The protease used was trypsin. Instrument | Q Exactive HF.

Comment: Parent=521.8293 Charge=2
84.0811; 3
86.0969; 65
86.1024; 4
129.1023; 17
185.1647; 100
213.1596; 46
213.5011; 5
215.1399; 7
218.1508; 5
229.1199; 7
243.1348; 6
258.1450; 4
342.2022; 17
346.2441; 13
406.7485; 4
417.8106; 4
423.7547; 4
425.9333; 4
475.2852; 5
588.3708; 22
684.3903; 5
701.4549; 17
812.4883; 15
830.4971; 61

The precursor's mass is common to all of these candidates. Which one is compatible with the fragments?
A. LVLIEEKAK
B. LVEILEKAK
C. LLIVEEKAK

LVEILEKAK, option B.

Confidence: firm, 99%
Peak identities: imm(K-17) 84.0811, imm(L/I) 86.0969, y1-18 129.1023, a2 185.1647, b2 213.1596, int. EI-28 215.1399, y2 218.1508, int. VE 229.1199, int. EI 243.1348, int. EK 258.1450, b3 342.2022, y3 346.2441, y7-18^2 406.7485, y4 475.2852, y5 588.3708, y6 701.4549, y7-18 812.4883, y7 830.4971